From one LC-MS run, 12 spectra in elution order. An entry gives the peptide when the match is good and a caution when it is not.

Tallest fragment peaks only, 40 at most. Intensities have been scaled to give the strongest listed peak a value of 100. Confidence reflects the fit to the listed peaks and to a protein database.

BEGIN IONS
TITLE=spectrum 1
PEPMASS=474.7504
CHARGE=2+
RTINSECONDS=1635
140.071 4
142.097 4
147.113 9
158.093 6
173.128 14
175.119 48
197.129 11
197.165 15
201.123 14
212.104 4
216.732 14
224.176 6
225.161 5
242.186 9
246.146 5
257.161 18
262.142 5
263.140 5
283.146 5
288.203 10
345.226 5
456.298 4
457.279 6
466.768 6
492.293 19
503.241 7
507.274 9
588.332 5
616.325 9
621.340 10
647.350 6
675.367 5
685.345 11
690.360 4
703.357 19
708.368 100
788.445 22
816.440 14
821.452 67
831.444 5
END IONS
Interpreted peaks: 246.15 [y2]; 503.24 [b4]; 616.33 [b5]; 703.36 [b6]; 816.44 [b7]; 685.35 [b6-H2O]; 588.33 [a5]; 788.45 [a7]
ID: RMQSLSLN (prob. 0.75)

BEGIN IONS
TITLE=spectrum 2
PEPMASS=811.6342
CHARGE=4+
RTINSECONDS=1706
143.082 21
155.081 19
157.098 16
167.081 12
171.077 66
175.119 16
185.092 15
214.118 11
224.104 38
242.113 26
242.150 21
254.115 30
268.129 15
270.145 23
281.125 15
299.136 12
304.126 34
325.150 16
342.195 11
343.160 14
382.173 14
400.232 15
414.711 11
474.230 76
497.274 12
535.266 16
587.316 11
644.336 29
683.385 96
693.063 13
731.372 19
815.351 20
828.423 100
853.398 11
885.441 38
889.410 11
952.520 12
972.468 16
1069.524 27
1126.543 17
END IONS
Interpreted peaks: 175.12 [y1]; 474.23 [y4]; 587.32 [y5]; 644.34 [y6]; 731.37 [y7]; 828.42 [y8]; 414.71 [y8(2+)]; 885.44 [y9]; 972.47 [y10]; 1069.52 [y11]; 535.27 [y11(2+)]; 1126.54 [y12]; 155.08 [b2]; 242.11 [b3]; 299.14 [b4]; 224.10 [b3-H2O]; 281.13 [b4-H2O]; 214.12 [a3]; 143.08 [internal GP[Oxidation]-CO]; 157.10 [internal GV]; 167.08 [internal PS-H2O]; 171.08 [internal GP[Oxidation]]; 185.09 [internal PS]; 268.13 [internal P[Oxidation]GP]; 270.15 [internal P[Oxidation]GV]; 343.16 [internal AP[Oxidation]GT]; 497.27 [internal P[Oxidation]GVVGA]
ID: GPSGP[Oxidation]P[Oxidation]GPDGNKGEP[Oxidation]GVVGAP[Oxidation]GTAGPSGPSGLP[Oxidation]GER (prob. 0.15); else GPSGPP[Oxidation]GP[Oxidation]DGNKGEP[Oxidation]GVVGAP[Oxidation]GTAGPSGPSGLP[Oxidation]GER (prob. 0.15)

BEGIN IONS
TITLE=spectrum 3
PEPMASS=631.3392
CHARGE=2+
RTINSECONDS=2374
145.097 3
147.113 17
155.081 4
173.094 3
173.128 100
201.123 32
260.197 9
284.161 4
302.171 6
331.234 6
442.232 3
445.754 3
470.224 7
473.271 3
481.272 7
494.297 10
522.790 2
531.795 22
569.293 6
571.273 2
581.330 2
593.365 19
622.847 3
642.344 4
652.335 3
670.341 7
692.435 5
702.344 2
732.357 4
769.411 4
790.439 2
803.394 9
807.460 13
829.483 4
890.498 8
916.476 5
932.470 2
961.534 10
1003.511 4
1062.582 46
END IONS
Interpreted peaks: none
ID: no reliable match

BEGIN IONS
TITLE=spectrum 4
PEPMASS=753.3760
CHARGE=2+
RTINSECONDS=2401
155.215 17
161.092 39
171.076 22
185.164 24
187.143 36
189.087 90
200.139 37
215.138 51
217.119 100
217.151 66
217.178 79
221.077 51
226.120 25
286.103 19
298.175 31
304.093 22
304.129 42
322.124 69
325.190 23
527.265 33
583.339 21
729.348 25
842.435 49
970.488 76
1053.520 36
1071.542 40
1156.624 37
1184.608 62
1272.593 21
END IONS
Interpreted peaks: 221.08 [y2]; 322.12 [y3]; 729.35 [b6]; 842.44 [b7]; 970.49 [b8]; 1071.54 [b9]; 1184.61 [b10]; 1053.52 [b9-H2O]; 527.27 [b9-H2O(2+)]; 200.14 [a2]; 1156.62 [a10]
ID: NIDRTELQTITSD (prob. 0.99)
Protein: Collagen alpha-3(VI) chain (COL6A3, E1BB91); Stretches of unproven order: N1-E6, S12-D13

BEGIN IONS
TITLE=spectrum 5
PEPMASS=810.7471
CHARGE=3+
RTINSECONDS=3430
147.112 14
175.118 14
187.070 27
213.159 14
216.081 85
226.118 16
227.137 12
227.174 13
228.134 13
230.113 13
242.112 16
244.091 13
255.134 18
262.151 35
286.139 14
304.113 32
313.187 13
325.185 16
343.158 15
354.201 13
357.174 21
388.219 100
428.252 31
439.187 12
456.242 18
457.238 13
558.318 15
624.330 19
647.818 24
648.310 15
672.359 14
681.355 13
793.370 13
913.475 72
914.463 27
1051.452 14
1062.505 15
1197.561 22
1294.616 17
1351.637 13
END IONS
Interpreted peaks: 147.11 [y1]; 388.22 [y4]; 558.32 [y6]; 672.36 [y7]; 913.48 [y10]; 457.24 [y10(2+)]; 1197.56 [y13]; 1294.62 [y14]; 647.82 [y14(2+)]; 1351.64 [y15]; 187.07 [b2]; 286.14 [b3]; 343.16 [b4]; 456.24 [b5]; 242.11 [internal SGP]
ID: GEVGLP[Oxidation]GLSGPVGPP[Oxidation]GNP[Oxidation]GANGLP[Oxidation]GAK (prob. 0.35)

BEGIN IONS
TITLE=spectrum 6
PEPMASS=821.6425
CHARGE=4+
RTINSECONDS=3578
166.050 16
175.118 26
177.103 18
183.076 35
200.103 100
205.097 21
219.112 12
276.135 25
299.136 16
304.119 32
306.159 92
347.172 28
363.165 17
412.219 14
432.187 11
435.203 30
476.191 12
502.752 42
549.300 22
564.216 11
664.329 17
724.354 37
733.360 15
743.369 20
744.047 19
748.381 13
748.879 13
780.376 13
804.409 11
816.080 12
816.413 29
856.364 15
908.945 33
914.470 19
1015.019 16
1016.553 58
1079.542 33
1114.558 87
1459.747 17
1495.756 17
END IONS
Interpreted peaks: 175.12 [y1]; 549.30 [y5]; 664.33 [y6]; 914.47 [y8]; 1495.76 [y14]; 748.38 [y14(2+)]; 908.95 [y17(2+)]; 1114.56 [y21(2+)]; 743.37 [y21(3+)]; 200.10 [b2]; 363.17 [b3]; 856.36 [b8]; 183.08 [b2-NH3]; 432.19 [b4-H2O]; 564.22 [b5-NH3]; 177.10 [internal GF-CO]; 205.10 [internal GF]; 219.11 [internal FA]; 276.14 [internal AGF]; 299.14 [internal PSN]; 347.17 [internal FAQ]; 412.22 [internal PSNL]; 748.88 [y14(2+)+i]
ID: AQYSMAGFAQPSNLPSHPVQAADHLDSISSR selected as M+1 (prob. 0.45); else AQYSMAGFAQ[Deamidated]PSNLPSHPVQAADHLDSISSR (prob. 0.40)
Protein: AP2-associated protein kinase 1 (AAK1, H2XJE8)

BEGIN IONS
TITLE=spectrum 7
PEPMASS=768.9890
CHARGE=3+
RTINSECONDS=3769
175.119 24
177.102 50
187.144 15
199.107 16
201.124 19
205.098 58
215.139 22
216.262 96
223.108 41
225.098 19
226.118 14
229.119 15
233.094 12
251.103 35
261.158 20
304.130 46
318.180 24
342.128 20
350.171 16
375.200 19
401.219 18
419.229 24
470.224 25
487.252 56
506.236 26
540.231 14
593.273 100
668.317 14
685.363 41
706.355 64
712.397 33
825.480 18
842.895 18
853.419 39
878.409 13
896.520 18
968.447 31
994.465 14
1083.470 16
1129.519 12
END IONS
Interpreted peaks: 175.12 [y1]; 375.20 [y3]; 506.24 [y4]; 593.27 [y5]; 706.36 [y6]; 853.42 [y7]; 968.45 [y8]; 1083.47 [y9]; 225.10 [b2]
ID: HSFKDFDDDNDDFLSMAER selected as M+1 (prob. 0.99)
Protein: Anoctamin (ANO10, A0AAA9SX05); Stretches of unproven order: H1-S2, F3-N10, A17-E18

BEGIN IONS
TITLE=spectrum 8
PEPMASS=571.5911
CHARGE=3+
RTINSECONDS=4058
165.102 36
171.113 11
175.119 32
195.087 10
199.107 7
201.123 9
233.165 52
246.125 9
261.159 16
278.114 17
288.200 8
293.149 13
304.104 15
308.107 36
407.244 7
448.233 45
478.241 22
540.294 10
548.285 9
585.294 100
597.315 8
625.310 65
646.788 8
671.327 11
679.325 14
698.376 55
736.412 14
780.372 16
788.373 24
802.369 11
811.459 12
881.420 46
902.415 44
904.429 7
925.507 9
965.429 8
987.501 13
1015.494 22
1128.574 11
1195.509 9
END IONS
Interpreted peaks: 175.12 [y1]; 540.29 [y4]; 671.33 [y5]; 802.37 [y6]; 965.43 [y7]; 1195.51 [y9]; 646.79 [y10(2+)]; 308.11 [b2]
ID: FC[Carbamidomethyl]IPTEYMMHVER (prob. 0.90)
Stretches of unproven order: F1-C2, T5-E6, H10-E12

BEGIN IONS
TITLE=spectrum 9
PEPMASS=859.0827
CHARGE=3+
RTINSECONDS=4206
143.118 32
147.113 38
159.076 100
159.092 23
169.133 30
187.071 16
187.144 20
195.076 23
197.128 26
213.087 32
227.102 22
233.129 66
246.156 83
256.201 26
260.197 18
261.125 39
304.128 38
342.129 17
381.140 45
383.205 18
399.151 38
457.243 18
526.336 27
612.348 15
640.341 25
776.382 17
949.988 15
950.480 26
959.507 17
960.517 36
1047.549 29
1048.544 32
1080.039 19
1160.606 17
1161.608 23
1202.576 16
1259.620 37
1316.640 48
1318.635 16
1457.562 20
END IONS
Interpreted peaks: 246.16 [y2]; 1259.62 [y11]; 949.99 [y17(2+)]; 1080.04 [y19(2+)]; 213.09 [b2-H2O]; 399.15 [b3-H2O]; 383.21 [internal PVW]; 457.24 [internal PYPV]; 640.34 [internal PVWSGL]; 159.09 [immonium W]
ID: ETE[Carbamidomethyl]PYPVWSGLPSLQTKDEDAR (prob. 0.20); else [Carbamidomethyl]-ETEPYPVWSGLPSLQTKDEDAR (prob. 0.15)

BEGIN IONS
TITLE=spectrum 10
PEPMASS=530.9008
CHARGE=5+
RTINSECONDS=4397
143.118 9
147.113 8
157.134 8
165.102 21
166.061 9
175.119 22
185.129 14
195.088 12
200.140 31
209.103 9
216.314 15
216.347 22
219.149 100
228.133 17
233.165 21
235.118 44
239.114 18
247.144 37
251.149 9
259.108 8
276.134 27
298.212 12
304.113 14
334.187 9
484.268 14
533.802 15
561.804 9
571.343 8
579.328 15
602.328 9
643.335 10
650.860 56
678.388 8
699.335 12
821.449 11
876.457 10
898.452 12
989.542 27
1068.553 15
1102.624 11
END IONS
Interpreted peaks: 175.12 [y1]; 643.34 [y5]; 484.27 [y8(2+)]; 533.80 [y9(2+)]; 602.33 [y10(2+)]; 650.86 [y11(2+)]; 247.14 [b2]; 219.15 [a2]; 298.21 [internal LAL]; 334.19 [internal PHV]
ID: VFLALLHADSPAIPHVPARPELER selected as M+2 (prob. 0.90)
Protein: Tubulin-specific chaperone D (TBCD, Q28205); Stretches of unproven order: V1-F2, L3-I13, P17-R19, P20-E23

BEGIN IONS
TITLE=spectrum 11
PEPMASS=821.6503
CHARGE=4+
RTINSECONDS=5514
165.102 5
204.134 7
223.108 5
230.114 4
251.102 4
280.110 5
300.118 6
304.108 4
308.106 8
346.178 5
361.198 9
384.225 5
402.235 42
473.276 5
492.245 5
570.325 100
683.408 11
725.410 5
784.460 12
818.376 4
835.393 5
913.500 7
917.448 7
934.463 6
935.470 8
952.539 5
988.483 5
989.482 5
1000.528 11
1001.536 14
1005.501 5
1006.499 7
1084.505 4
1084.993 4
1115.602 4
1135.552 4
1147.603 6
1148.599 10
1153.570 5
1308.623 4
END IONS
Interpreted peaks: none
ID: unidentified

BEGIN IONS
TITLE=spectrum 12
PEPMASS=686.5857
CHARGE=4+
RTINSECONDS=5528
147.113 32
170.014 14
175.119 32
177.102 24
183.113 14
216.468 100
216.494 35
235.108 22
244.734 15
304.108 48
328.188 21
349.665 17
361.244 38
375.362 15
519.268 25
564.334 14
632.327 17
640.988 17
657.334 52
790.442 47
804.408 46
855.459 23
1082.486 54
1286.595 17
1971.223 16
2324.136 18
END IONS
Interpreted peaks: 147.11 [y1]; 361.24 [y3]; 855.46 [y7]; 657.33 [b6]; 804.41 [b7]; 1082.49 [b9]; 1286.60 [b11]
ID: SGYLHVFYDFGFSNGPVHLEDTLK selected as M+1 (prob. 0.90)
Protein: Laminin subunit alpha-4 (LAMA4, A0A3Q1N9E9); Stretches of unproven order: S1-V6, Y8-D9, F10-G11, F12-V17, H18-D21, T22-L23

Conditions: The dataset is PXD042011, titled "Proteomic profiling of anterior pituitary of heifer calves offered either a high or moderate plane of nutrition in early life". The origin of the sample is Bos taurus. Conditions of this sample: material: anterior pituitary; time: 21 weeks of age. Proteolytic enzyme: trypsin. Spectra from Q Exactive HF, fragmentation method HCD.